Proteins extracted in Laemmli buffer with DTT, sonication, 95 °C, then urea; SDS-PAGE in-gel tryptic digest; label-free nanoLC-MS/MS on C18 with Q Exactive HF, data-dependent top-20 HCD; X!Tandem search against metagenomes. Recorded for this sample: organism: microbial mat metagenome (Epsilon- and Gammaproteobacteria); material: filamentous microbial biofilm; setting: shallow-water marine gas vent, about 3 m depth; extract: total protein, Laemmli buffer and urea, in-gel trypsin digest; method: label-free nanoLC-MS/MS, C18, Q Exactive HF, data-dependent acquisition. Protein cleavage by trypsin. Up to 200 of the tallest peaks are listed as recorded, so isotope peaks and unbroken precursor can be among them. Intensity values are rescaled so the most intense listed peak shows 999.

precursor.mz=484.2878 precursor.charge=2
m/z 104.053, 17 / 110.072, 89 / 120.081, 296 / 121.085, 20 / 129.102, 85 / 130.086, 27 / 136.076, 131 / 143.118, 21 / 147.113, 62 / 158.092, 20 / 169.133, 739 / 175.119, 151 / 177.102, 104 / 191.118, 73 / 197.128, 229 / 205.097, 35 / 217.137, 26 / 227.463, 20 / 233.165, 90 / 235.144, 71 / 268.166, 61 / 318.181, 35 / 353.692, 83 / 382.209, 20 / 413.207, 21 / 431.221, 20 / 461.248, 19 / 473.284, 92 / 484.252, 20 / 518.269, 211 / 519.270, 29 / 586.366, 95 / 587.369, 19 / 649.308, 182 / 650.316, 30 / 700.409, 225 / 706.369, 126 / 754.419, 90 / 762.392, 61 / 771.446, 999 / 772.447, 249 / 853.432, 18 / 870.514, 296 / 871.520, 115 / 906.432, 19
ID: PVANLNALR, probability 99%
Formula: C42H74N14O12
Calculated monoisotopic mass: 966.5611 Da
Error: -0.0 ppm
Intensity explained: 62%
Precursor neutral mass: 966.561 Da
Residues the ladder does not order: N6-L8
Peaks accounted for: 158.09 -> y1-NH3, 169.13 -> a2, 175.12 -> y1, 197.13 -> b2, 268.17 -> b3, 382.21 -> b4, 473.28 -> y4, 586.37 -> y5, 587.37 -> y5 M+1, 700.41 -> y6, 754.42 -> y7-NH3, 771.45 -> y7, 772.45 -> y7 M+1, 870.51 -> y8, 871.52 -> y8 M+1